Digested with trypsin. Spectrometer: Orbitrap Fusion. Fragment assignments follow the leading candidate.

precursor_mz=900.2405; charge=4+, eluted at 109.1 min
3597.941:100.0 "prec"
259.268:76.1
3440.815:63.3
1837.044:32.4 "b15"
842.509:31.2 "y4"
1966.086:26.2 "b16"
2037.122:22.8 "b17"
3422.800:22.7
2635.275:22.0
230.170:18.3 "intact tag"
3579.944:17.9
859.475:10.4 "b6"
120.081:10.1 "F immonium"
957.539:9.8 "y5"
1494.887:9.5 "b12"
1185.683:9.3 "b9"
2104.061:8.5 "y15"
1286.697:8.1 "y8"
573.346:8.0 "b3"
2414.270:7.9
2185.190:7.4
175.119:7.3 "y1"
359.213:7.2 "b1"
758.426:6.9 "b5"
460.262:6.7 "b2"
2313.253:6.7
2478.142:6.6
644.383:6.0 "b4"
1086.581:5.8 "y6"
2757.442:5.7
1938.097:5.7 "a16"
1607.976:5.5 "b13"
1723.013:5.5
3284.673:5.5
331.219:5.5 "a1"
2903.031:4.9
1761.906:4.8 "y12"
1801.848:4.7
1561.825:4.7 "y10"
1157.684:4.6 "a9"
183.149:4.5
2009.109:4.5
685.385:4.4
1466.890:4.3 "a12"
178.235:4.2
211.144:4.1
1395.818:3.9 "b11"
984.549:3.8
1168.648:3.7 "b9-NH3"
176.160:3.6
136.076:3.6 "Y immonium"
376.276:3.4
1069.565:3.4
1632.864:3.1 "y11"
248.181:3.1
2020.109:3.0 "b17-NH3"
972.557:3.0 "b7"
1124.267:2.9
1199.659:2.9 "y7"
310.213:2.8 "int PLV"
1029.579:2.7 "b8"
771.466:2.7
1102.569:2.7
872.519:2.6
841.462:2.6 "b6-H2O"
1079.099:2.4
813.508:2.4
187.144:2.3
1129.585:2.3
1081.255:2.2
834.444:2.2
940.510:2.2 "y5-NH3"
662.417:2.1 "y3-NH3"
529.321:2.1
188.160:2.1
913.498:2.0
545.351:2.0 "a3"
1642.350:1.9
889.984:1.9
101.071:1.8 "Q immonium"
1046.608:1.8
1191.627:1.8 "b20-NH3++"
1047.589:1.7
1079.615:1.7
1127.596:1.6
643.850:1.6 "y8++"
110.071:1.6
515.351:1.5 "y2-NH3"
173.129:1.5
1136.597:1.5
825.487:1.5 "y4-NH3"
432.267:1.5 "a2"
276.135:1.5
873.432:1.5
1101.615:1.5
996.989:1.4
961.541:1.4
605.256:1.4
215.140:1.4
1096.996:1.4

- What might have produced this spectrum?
  [+229.1629]-ETIANTLGRPLVLNDEAFQSIEDYFK[+229.1629]R (prob. 0.99)